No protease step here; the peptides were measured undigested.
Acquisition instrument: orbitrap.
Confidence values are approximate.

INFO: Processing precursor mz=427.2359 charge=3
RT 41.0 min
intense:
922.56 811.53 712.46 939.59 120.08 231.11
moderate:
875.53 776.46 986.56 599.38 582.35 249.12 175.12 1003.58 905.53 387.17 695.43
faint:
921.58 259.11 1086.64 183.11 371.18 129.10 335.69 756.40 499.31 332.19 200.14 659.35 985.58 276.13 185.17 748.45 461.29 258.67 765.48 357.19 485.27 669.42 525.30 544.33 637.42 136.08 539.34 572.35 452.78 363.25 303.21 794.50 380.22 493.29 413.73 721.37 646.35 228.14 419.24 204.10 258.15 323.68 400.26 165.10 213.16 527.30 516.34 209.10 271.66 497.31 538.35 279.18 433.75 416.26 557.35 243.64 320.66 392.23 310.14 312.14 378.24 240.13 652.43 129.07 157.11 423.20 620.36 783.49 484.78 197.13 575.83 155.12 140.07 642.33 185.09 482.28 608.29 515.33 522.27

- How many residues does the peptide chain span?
  The peptide has 10 residues.

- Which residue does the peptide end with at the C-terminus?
  R = arginine.

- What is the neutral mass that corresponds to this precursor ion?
  Result 1278.686 Da; calc: (m/z − 1.00728) × 3.

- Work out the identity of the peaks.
  - 120.08: Imm-F
- 157.11: y1-18
- 175.12: y1
- 249.12: a2
- 258.67: y4^2
- 259.11: b2-18
- 303.21: y2
- 323.68: y5-17^2
- 332.19: y5^2
- 380.22: y6-17^2
- 387.17: b3-18
- 499.31: y4-17
- 516.34: y4
- 575.83: y9^2
- 599.38: y5-64
- 646.35: y5-17
- 712.46: y6-64
- 776.46: y6
- 811.53: y7-64
- 875.53: y7
- 939.59: y8-64
- 986.56: y8-17
- 1003.58: y8

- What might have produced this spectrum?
  EFQVIM[Oxidation]GRKR (secure, 99%)

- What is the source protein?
  TRPM8 channel-associated factor 1 (TCAF1, Q9Y4C2), residues 420 to 429.